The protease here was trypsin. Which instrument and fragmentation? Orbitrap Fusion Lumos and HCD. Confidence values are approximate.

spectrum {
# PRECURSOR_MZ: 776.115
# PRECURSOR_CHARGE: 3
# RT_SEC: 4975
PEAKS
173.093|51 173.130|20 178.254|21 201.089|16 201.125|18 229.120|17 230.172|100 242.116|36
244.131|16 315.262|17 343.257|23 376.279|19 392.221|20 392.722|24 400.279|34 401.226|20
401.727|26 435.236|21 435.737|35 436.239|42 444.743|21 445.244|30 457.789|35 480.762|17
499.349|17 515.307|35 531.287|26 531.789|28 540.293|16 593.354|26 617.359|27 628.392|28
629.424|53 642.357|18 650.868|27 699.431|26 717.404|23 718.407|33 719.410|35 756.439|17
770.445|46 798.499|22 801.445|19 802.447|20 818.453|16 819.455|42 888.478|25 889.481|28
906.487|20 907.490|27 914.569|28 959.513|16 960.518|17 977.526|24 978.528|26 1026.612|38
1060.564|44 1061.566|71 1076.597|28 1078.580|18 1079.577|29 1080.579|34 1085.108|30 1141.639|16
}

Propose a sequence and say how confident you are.
1. [TMT6plex]-LGVEAVLDDRDERPGVK[TMT6plex] (confidence 0.99)

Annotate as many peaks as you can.
m/z 230.172: cleaved tag
m/z 315.262: a1+
m/z 343.257: b1+
m/z 376.279: y1+
m/z 400.279: b2+
m/z 457.789: y6++
m/z 499.349: b3+
m/z 515.307: y7++
m/z 593.354: y8++
m/z 628.392: b4+
m/z 629.424: y4+
m/z 642.357: y9-NH3++
m/z 650.868: y9++
m/z 699.431: b5+
m/z 770.445: precursor-NH3+++
m/z 798.499: b6+
m/z 889.481: b14-NH3++
m/z 914.569: y6+
m/z 1026.612: b8+
m/z 1141.639: b9+

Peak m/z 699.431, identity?
At m/z 699.431: b5+, corresponding to the first 5 residues (LGVEA), charge 1+.

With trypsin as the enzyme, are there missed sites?
1, located after R10.